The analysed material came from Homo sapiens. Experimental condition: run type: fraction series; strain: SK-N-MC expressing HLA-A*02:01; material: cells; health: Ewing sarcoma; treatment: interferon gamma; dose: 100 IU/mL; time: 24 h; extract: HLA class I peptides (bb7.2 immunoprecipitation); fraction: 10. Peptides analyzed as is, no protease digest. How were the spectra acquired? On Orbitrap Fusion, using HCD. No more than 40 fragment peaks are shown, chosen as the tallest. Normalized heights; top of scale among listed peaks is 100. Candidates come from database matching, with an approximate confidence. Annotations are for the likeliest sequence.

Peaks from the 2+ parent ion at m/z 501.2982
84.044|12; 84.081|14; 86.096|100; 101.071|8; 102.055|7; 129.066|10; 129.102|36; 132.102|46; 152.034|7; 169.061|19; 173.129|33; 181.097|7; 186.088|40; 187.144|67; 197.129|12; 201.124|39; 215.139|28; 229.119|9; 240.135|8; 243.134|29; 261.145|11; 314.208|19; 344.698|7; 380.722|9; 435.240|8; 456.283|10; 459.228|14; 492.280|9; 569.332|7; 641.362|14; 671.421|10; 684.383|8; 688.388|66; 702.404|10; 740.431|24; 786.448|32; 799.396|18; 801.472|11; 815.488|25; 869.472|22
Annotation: 688.388 (y6) | 344.698 (y6++) | 801.472 (y7 +I) | 201.124 (b2 +SL) | 314.208 (b3 +I) | 102.055 (y1-H2O) | 173.129 (a2) | 569.332 (internal PTLEK) | 84.044 (immonium E-H2O) | 84.081 (immonium K-NH3) | 86.096 (immonium L/I)
Candidate: SLIPTLEKT
ID confidence: toss-up